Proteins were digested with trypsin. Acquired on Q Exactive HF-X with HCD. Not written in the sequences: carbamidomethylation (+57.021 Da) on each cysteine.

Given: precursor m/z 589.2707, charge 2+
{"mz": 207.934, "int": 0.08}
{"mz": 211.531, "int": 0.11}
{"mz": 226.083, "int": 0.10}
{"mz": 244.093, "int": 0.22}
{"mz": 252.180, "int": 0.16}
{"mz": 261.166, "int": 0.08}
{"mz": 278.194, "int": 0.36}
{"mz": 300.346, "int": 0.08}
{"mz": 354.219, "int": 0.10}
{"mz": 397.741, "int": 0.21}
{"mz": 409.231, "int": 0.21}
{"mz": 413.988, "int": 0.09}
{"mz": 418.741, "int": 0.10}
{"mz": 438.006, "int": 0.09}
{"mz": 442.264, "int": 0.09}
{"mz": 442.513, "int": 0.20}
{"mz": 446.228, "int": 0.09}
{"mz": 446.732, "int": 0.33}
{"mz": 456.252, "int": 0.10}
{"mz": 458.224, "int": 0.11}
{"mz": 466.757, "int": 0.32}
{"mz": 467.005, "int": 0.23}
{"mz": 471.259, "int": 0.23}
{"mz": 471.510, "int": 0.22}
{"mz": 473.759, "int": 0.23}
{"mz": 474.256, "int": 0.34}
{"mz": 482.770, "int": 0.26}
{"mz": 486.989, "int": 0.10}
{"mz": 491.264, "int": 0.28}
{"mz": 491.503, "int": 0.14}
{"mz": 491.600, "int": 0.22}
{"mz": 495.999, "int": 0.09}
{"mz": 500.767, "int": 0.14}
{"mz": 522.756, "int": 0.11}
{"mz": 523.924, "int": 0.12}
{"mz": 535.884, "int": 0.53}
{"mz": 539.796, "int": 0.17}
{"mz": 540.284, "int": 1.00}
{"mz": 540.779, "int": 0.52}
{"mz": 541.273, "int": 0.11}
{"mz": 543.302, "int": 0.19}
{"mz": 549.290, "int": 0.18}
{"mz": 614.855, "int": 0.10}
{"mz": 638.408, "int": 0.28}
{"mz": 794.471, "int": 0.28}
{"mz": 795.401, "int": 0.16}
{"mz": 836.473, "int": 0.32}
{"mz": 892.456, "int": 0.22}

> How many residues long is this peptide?
9 residues.

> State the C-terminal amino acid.
Residue: arginine (R).

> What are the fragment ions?
278.194 = y2 +PR[+6.0201] | 409.231 = y3 +M | 638.408 = y5 +PK[+4.0251] | 244.093 = b2 +DQ | 261.166 = y2-NH3 | 354.219 = y6-H3PO4++ | 836.473 = y7-H3PO4 | 418.741 = y7-H3PO4++ | 482.770 = y8-H3PO4++ | 522.756 = y8-H2O++ | 226.083 = b2-H2O | 540.284 = p-H3PO4++

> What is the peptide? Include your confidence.
DQES[+79.9663]PK[+4.0251]MPR[+6.0201] - 99%